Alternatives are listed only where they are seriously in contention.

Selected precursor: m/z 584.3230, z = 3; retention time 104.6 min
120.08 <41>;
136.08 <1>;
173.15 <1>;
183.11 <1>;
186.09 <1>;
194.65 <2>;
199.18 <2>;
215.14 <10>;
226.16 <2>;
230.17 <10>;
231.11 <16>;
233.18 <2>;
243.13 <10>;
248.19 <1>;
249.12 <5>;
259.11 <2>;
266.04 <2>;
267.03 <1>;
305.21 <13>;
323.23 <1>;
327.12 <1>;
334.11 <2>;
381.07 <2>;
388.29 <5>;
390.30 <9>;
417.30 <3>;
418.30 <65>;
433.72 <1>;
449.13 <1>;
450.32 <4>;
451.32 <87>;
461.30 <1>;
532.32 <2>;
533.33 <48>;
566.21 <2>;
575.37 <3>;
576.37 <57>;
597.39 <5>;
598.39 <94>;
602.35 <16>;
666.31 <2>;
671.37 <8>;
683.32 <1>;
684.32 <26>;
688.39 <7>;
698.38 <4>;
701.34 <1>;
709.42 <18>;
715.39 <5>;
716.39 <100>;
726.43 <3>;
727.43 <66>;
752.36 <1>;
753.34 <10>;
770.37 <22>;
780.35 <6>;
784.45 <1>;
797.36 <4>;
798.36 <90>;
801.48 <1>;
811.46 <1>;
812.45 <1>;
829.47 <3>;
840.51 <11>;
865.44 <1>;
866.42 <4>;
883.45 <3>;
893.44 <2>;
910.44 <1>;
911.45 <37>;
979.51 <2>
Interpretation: [TMTpro]-IDC[Trioxidation]NLLEFK[TMTpro] - 0.90
Modifications: a TMTpro tag on the N-terminus, trioxidation on C3 and a TMTpro tag on K9 | Error: +0.2 ppm | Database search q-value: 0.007 | Measured neutral mass: 1749.947 Da
Peak labels: [(120.08, "imm F"), (215.14, "int LE-CO"), (226.16, "y(1)++"), (243.13, "int LE"), (266.04, "int C[Trioxidation]N"), (267.03, "int DC[Trioxidation]"), (305.21, "tag ion"), (381.07, "int DC[Trioxidation]N"), (390.30, "a(1)"), (418.30, "b(1)"), (451.32, "y(1)"), (533.33, "b(2)"), (598.39, "y(2)"), (666.31, "b(3)-H2O"), (684.32, "b(3)"), (709.42, "y(3)-H2O"), (727.43, "y(3)"), (770.37, "a(4)"), (780.35, "b(4)-H2O"), (798.36, "b(4)"), (840.51, "y(4)"), (883.45, "a(5)"), (893.44, "b(5)-H2O"), (911.45, "b(5)")]

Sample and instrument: Species: Rattus norvegicus. Protease for the digest: trypsin. Spectrometer: Q Exactive HF.